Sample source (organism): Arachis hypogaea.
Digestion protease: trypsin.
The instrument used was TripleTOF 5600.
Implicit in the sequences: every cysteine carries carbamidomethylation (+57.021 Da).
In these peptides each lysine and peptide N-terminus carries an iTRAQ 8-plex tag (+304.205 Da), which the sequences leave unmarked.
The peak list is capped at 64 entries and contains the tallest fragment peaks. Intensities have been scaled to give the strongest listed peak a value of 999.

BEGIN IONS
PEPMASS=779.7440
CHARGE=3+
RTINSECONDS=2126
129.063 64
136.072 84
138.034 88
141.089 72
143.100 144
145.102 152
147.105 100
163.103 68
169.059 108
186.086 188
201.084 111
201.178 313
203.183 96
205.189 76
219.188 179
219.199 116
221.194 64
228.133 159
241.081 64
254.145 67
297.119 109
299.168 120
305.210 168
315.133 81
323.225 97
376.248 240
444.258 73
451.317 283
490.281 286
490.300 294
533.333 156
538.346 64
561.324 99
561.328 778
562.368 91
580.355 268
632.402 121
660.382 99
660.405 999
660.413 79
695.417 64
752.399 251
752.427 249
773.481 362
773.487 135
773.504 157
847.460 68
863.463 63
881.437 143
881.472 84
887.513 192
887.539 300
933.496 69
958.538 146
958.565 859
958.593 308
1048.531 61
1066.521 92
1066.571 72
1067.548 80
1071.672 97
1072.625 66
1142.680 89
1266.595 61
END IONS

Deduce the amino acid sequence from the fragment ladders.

A precursor at m/z 779.7440 with charge 3+ means a neutral mass of 2336.210 Da.

y series (read from the C-terminus; start 19.018, water plus a proton):
y1 451.317: +432.299 = K(+304.21)
y2 580.355: +129.038 = E
y4 752.399: +172.044 = maybe D + G; order not shown
y5 881.437: +129.038 = E
y7 1066.521: +185.084 = maybe A + N, or G + Q; order not shown
y9 1266.595: +200.074 = maybe A + E; order not shown
Step from the last y ion to MH+: 1070.62 = a gap (residues unknown)

From the N-terminus, the b series, with one proton (1.007) as its origin:
b1 376.248: +375.241 = A with the terminal +304.21
b2 490.300: +114.052 = N
b3 561.328: +71.028 = A
b4 660.405: +99.077 = V
b5 773.481: +113.076 = L/I
b6 887.513: +114.032 = N
b7 958.565: +71.052 = A
b9 1142.680: +184.115 = maybe A + L/I; order not shown

From b 958.565, y 1266.595 and the neutral mass: 113.06 = L/I
From b 1142.680, y 1266.595 and the neutral mass: 71.05 = A
From b 1142.680, y 1066.521 and the neutral mass: 129.02 = E

From these steps alone: ANAVLNALAE{185.084}E{172.044}EK. Leu and Ile weigh the same, so both are written L.

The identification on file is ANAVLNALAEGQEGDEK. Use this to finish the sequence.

185.084 Da is GQ, whose residues add up to 185.080.
172.044 Da is GD, whose residues add up to 172.048.
Total: 2336.243 Da calculated, 2336.210 Da from the precursor.

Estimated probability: 99%
Fragment assignments:
  660.405 b4
  958.565 b7
  561.328 b3
  773.481 b5
  490.300 b2
  451.317 y1
  580.355 y2
  752.399 y4
  376.248 b1
  887.513 b6
  186.086 NA internal
  305.210 tag ion
  228.133 LN internal
  533.333 a3
  881.437 y5
  632.402 a4
  299.168 LNA internal
  1066.521 y7
  1142.680 b9
  1048.531 y7-H2O
  1266.595 y9